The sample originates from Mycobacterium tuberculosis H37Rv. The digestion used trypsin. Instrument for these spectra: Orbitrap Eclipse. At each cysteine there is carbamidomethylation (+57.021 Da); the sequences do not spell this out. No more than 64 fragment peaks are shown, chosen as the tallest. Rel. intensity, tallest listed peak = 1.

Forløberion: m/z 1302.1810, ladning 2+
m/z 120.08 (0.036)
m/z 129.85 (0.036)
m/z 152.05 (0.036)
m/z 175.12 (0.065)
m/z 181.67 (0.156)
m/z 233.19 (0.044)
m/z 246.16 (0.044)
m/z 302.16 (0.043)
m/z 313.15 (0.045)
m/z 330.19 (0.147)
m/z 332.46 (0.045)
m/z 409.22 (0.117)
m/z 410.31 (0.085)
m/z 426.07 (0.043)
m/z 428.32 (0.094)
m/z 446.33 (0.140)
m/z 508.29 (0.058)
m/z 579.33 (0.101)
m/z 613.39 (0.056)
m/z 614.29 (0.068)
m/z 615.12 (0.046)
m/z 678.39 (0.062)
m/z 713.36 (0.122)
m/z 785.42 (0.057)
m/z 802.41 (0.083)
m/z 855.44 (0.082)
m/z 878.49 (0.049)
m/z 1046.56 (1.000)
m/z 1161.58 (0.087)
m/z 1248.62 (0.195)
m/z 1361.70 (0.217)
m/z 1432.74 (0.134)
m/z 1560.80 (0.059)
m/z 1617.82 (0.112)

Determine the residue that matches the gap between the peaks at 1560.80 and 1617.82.
Peak-to-peak difference 57.02; matches glycine (G), residue mass 57.02.

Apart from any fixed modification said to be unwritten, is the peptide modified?
No.

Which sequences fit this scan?
#1 MGISAATVAALGQALSDPAAEVAVYAR	0.99

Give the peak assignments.
y1 175.12
y2 246.16
y3 409.22
y4 508.29
y5 579.33
y6 678.39
y8 878.49
y10 1046.56
y11 1161.58
y12 1248.62
y13 1361.70
y14 1432.74
y15 1560.80
y16 1617.82
b3 302.16
b9 802.41
b7-H2O 614.29
b8-H2O 713.36
b10-H2O 855.44